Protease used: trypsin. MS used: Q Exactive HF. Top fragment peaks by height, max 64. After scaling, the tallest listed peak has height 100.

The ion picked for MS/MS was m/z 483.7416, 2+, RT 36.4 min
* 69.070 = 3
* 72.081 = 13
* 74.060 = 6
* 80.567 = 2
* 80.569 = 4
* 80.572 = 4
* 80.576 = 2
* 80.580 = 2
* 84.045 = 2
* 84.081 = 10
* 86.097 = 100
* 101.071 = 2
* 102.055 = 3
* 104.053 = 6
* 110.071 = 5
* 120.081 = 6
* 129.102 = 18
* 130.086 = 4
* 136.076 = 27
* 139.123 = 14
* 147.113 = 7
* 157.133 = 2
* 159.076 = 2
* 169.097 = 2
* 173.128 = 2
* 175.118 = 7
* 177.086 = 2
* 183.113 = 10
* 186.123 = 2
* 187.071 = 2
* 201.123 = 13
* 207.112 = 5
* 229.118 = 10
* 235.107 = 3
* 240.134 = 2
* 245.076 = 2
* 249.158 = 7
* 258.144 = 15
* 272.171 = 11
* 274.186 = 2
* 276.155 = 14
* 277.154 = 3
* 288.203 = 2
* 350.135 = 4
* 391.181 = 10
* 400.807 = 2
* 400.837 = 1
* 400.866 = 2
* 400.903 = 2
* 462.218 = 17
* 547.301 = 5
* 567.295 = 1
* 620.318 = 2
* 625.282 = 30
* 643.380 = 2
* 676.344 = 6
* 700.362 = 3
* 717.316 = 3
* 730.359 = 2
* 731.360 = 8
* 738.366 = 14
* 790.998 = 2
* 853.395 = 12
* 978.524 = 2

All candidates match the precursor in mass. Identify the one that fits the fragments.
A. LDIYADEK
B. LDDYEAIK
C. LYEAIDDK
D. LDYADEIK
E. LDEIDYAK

Answer: A
A count of matched b and y ions gives 8 for A, 4 for B, 3 for C, 4 for D and 4 for E.

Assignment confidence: secure, 99%
Labelled peaks: y1 147.113, y2 276.155, y3 391.181, y4 462.218, y5 625.282, y6 738.366, y7 853.395, b2 229.118, y1-H2O 129.102, y1-NH3 130.086, y2-H2O 258.144, a2 201.123, internal AD-CO 159.076, internal AD 187.071, internal YA-CO 207.112, internal YA 235.107, internal DE 245.076, internal IY-CO 249.158, internal IY 277.154, internal YAD 350.135, immonium E-H2O 84.045, immonium K-NH3 84.081, immonium L/I 86.097, immonium E 102.055, immonium Y 136.076